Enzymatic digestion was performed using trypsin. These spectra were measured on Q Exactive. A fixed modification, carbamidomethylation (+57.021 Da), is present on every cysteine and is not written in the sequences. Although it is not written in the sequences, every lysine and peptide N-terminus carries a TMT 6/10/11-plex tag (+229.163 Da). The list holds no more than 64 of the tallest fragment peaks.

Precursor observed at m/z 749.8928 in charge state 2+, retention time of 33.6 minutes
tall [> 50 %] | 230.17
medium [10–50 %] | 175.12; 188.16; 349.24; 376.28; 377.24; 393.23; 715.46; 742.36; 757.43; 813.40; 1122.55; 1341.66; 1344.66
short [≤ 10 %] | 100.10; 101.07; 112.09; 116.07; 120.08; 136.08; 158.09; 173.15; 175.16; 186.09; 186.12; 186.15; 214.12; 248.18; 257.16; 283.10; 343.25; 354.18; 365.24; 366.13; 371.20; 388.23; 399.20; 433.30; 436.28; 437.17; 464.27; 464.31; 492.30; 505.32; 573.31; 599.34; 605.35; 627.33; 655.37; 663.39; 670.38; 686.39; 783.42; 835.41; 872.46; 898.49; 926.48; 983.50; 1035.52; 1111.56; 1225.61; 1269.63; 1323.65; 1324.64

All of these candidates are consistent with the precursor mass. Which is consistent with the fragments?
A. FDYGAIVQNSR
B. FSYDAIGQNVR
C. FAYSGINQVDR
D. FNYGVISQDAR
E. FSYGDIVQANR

Candidate B: FSYDAIGQNVR.

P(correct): 0.99
Ion assignments: tag ion (230.17), b4 (742.36), y7 (757.43), b5 (813.40), y1 (175.12), b1 (377.24), a1 (349.24), y10 (1122.55), b2 (464.27), b6 (926.48), y3-NH3 (371.20), immonium F (120.08), y8 (872.46), int. NV-CO (186.12), immonium Y (136.08), b7 (983.50), y1-NH3 (158.09), y6 (686.39), y9 (1035.52), int. NV (214.12), a6 (898.49), y5 (573.31), a2 (436.28), int. SYDA (437.17), int. GQ (186.09), y3 (388.23), a3 (599.34), b8 (1111.56), b9 (1225.61), immonium Q (101.07), int. SYD (366.13), b3 (627.33), immonium R-NH3 (112.09), int. GQNV (399.20), y2-NH3 (257.16)